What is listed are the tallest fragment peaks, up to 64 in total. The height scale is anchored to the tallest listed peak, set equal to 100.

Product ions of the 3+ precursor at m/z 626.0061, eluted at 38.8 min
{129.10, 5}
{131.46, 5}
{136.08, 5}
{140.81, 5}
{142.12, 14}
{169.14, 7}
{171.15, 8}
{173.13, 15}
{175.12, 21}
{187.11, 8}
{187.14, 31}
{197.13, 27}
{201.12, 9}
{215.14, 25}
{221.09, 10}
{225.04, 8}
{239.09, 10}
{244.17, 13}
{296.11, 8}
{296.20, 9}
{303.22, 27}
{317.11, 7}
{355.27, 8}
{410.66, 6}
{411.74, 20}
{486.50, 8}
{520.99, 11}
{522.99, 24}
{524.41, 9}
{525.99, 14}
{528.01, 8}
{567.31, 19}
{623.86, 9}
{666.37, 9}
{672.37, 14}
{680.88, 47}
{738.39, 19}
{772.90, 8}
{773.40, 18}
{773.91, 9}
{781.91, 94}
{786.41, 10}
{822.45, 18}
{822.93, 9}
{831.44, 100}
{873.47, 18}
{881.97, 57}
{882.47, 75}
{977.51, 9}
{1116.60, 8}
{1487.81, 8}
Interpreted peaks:
y1 +R: 175.12
y2 +K: 303.22
y5 +HPE: 666.37
y6^2+ +R: 411.74
y9^2+ +PVD: 567.31
y10^2+ +L: 623.86
y11^2+ +N: 680.88
y12^2+ +D: 738.39
y13^2+ +S: 781.91
y14^2+ +V: 831.44
y15^2+ +T: 881.97
b2 +IT: 215.14
y9-NH3: 1116.60
y11-NH3^2+: 672.37
y13-H2O^2+: 772.90
y13-NH3^2+: 773.40
y14-NH3^2+: 822.93
b2-H2O: 197.13
b3-H2O: 296.20
a2: 187.14
int. TV-CO: 173.13
int. VS: 187.11
int. TV: 201.12
int. SDN: 317.11
y15^2+ isotope: 882.47
Peptide: ITVSDNLPVDRHPEKR
Confidence: 99%
Chemical formula: C80H134N26O26; Calculated mass: 1874.9963 Da; Error: +0.1 ppm; Explained intensity: 73%; Observed mass: 1874.996 Da; Order taken from the database: P8-D10, H12-E14

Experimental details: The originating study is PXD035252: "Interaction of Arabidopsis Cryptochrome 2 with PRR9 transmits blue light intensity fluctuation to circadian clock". Origin (species): Arabidopsis thaliana. Sample details: genotype: PRR9:PRR9-GFP transgenic; material: seedlings; treatment: blue light 40 µmol m-2 s-1; time: 5 h blue light from ZT0 (ZT5); medium: MS medium with 3% sucrose; extract: GFP-Trap immunoprecipitation of PRR9-GFP, on-bead trypsin digest. The enzyme used for digestion was trypsin. Fragmentation was carried out by HCD, with Orbitrap Fusion Lumos as the instrument.